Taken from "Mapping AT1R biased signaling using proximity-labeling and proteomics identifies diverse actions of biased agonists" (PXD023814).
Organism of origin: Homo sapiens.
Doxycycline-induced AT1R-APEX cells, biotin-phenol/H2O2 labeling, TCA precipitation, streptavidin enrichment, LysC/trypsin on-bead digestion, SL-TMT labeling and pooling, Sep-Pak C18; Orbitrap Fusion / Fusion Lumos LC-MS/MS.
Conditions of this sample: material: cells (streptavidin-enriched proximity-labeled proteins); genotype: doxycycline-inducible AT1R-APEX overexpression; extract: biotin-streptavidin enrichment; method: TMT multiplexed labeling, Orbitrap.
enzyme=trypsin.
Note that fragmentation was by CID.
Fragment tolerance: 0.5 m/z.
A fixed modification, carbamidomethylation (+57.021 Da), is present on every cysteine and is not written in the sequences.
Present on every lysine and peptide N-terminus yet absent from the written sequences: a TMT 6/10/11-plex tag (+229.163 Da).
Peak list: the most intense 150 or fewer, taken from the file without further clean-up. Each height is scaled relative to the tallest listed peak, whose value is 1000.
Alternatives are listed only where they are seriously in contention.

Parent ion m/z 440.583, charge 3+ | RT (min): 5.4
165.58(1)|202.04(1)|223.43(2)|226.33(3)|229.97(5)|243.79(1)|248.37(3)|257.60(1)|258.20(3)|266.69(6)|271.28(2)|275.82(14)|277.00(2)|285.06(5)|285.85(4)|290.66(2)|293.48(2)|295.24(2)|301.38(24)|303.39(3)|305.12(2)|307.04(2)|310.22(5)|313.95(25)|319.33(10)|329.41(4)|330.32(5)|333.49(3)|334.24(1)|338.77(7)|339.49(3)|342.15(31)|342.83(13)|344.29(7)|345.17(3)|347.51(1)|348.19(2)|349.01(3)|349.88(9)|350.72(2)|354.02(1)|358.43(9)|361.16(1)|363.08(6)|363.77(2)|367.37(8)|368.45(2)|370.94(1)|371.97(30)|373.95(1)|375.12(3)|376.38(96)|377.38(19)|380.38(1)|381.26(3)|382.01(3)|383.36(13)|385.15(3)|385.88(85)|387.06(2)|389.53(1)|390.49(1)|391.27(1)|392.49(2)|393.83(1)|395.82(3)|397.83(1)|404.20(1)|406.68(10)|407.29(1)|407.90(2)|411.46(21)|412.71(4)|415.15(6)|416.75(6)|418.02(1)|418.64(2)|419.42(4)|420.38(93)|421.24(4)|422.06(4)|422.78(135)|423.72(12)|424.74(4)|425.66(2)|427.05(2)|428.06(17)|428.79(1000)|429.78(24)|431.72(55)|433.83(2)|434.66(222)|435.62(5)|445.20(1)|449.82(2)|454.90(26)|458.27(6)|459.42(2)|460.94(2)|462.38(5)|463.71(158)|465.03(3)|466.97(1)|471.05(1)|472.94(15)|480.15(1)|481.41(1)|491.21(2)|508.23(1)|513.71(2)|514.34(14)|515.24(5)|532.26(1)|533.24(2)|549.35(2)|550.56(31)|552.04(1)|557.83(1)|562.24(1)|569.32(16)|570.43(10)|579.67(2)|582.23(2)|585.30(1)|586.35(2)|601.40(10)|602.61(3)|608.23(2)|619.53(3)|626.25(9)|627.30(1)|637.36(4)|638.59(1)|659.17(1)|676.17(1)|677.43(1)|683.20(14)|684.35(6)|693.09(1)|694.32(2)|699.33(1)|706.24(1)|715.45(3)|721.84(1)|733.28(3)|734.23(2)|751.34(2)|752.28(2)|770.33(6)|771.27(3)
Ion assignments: 376.38 y1 | 550.56 y3 | 313.95 b4++ | 342.15 b5++ | 385.88 b6++ | 428.79 b7++ | 420.38 b7-H2O++ | 463.71 b8-H2O++ or y2 | 434.66 precursor-H2O+++ | 377.38 y1 isotope
Peptide matches:
- NPQGGSSSK, almost certain, 99%
Mods: only the fixed ones
Formula: C49[13C]8H96N14[15N]2O19
Calculated monoisotopic mass: 1318.7247 Da
Source protein: Insulin receptor substrate 4 (IRS4, O14654)
Position in protein: 795-803
Measured neutral mass: 1318.727 Da
Order not fixed by the main ion series: N1-G4